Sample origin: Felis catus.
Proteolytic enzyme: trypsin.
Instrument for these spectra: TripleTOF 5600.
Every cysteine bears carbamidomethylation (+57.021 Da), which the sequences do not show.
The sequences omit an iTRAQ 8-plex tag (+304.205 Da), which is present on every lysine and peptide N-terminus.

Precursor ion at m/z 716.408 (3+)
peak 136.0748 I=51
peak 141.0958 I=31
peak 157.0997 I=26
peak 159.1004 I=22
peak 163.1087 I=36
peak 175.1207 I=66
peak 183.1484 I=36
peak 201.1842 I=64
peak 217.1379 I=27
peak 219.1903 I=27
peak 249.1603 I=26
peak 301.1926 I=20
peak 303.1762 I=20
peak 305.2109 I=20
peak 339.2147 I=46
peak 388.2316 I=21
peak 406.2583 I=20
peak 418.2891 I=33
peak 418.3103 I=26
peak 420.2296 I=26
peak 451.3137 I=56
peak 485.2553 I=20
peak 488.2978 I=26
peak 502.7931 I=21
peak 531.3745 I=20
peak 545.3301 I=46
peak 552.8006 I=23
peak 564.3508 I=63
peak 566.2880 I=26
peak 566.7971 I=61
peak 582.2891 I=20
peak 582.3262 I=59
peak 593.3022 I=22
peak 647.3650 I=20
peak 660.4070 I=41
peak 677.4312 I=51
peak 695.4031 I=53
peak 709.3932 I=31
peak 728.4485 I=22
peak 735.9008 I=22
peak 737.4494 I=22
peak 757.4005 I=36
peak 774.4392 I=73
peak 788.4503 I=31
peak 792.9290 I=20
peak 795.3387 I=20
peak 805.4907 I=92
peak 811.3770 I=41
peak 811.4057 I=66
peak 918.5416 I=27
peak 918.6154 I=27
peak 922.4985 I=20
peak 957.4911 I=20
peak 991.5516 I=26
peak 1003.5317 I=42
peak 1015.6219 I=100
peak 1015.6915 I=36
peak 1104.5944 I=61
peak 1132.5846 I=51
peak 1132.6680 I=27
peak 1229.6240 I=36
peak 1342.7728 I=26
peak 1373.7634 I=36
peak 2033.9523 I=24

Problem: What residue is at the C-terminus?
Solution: Arginine (R).

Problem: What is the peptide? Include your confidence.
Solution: TRPDTQEPLQILYIR
Reliability: 99%

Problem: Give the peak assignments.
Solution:
1015.6219	y8
805.4907	y6
774.4392	b4
175.1207	y1
564.3508	y4
566.7971	b7^2+
1104.5944	a7
136.0748	immonium Y
677.4312	y5
1132.5846	b7
545.3301	b2-NH3
339.2147	y5^2+
1003.5317	b6
660.4070	y5-NH3
1373.7634	y11
757.4005	b4-NH3
1229.6240	b8
735.9008	b10^2+
305.2109	intact tag
406.2583	b1